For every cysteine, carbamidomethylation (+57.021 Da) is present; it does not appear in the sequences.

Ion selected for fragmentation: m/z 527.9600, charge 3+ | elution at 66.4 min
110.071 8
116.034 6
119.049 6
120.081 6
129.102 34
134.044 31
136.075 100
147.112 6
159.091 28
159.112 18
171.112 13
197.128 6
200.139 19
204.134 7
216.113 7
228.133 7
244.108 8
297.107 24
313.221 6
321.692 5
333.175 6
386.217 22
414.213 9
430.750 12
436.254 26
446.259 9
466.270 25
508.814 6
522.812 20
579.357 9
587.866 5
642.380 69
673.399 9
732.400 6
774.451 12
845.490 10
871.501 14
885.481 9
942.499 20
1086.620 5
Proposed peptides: {"AKIEAPIHALLQYD": "high, 99%"}
PTMs: none
Molecular formula: C73H116N18O21
Theoretical neutral mass: 1580.8562 Da
Cleavages seen: 8 of 13
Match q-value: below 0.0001
Protein's organism: Nasonia vitripennis
Measured neutral mass: 1580.858 Da
Annotation: {"Y immonium": 136.075, "y1": 134.044, "b9++": 466.270, "y2": 297.107, "b10++": 522.812, "b2": 200.139, "b8++": 430.750, "b11++": 579.357, "H immonium": 110.071, "b3": 313.221, "y1-H2O": 116.034}
Probable co-eluting peptide: LGGWPVLEGK (2+), giving y1 147.112, b2 171.112, y2 204.134, b3 228.133, y3 333.175, b4 414.213, y4 446.259, y6 642.380, y8 885.481, y9 942.499

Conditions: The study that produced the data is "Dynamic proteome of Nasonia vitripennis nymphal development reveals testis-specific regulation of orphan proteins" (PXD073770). Sample from Nasonia vitripennis. Digested with trypsin. Acquired on Q Exactive HF.